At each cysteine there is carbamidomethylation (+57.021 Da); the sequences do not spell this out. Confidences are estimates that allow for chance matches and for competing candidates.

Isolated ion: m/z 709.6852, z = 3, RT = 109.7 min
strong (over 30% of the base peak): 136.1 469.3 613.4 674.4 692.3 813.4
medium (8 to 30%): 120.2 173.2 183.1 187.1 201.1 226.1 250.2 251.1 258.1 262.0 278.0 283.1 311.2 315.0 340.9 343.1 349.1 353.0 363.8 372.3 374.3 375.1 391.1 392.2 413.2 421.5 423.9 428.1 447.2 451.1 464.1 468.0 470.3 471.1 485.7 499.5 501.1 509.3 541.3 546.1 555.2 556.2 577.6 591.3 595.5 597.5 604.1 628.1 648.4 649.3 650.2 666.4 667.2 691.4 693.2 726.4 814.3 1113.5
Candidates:
  NYLDAQYFGEISIGSPPQK - 99%
Modifications: none
Chemical formula: C97H143N23O31
Calculated mass: 2126.0320 Da
Precursor mass error: +0.8 ppm
Matched intensity: 38%
Cleavages seen: 9 of 18
Protein: Aspartic proteinase (LOC101258673, A0A3Q7HDP5)
Position in protein: 79-97
Protein's organism: Solanum lycopersicum
Observed mass: 2126.034 Da
Peak labels:
m/z 469.3: y4
m/z 613.4: y6
m/z 692.3: b12-H2O++
m/z 136.1: Imm-Y
m/z 813.4: y8
m/z 250.2: a2
m/z 372.3: y3
m/z 556.2: y5
m/z 726.4: y7
m/z 470.3: y4 isotope
m/z 391.1: b3
m/z 120.2: Imm-F
m/z 464.1: y9++
m/z 278.0: b2
m/z 814.3: y8 isotope
m/z 258.1: y2-NH3
m/z 363.8: y7++

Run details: The sample comes from Solanum lycopersicum. Plastoglobules were isolated from chloroplasts of mature green tomato fruit and chromoplasts of ripe red fruit. Their proteomes were compared to test whether chromoplast plastoglobules act as a carotenoid biosynthesis platform. Two independent biological replicates were analysed per plastid type. Plastoglobules isolated by sucrose gradient flotation, acetone precipitated, miST digestion with LysC/trypsin, SCX cleanup, nanoLC-MS/MS on Orbitrap Exploris 480. Experimental condition: strain: Micro-Tom; material: fruit plastoglobules. Proteins were proteolysed with trypsin. Data acquired on Orbitrap Exploris 480. Fragment tolerance: 0.5 m/z.